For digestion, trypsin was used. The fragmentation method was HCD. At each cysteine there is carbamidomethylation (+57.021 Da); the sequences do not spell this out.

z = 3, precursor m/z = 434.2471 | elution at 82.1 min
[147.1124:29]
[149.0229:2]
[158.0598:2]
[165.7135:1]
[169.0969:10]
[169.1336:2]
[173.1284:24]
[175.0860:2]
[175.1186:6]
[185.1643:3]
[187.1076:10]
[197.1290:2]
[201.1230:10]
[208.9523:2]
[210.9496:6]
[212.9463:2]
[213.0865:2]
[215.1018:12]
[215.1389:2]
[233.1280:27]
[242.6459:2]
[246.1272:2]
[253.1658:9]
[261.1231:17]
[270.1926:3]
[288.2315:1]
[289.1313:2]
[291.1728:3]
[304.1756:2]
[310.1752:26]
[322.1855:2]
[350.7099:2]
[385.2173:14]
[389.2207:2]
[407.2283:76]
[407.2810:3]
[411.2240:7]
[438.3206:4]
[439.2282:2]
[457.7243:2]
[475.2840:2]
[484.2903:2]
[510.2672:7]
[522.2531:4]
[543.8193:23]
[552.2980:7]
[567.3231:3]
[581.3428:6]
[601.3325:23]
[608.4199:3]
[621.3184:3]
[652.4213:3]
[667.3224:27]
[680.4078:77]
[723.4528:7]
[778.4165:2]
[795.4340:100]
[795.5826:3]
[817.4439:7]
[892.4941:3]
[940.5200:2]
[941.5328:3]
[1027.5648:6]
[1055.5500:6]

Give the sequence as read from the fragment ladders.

Neutral precursor mass: 1299.719 Da, from m/z 434.2471 at charge 3+.

The y-ion series, read from the C-terminus, with a start of 19.018 (water plus a proton):
y1 147.1124: +128.0946 = K
y2 310.1752: +163.0628 = Y
y3 407.2283: +97.0531 = P
y4 522.2531: +115.0248 = D
y5 621.3184: +99.0653 = V
y7 817.4439: +196.1255 = perhaps P + V (order unknown)
Beyond the last y ion, up to the whole peptide (MH+): 483.28 = a gap, not read here

Start at 1.007 (a proton) and follow the b series from the N-terminus:
b2 215.1018: +214.0945 = perhaps D + V (order unknown)
b4 484.2903: +269.1885 = perhaps L/I + R (order unknown)
b5 581.3428: +97.0525 = P
b6 680.4078: +99.0650 = V

These singly charged ions give only part of the sequence: [214.0945][269.1885]PVVDPYK.

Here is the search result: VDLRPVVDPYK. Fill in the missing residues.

VD accounts for the 214.0945 gap (calc. 214.095).
LR accounts for the 269.1885 gap (calc. 269.185).
Peptide mass: 1299.719 Da (calculated).

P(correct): 0.99
Peak assignments: 147.1124: y1, 169.1336: int. PV-CO, 187.1076: a2, 197.1290: int. PV, 213.0865: int. DP, 215.1018: b2, 233.1280: int. PY-CO, 242.6459: b4++, 261.1231: int. PY, 270.1926: int. LR, 291.1728: b5++, 310.1752: y2, 385.2173: int. DLR, 389.2207: y3-H2O, 407.2283: y3, 411.2240: int. PVVD, 484.2903: b4, 522.2531: y4, 543.8193: y9++, 581.3428: b5, 601.3325: y10++, 621.3184: y5, 680.4078: b6, 817.4439: y7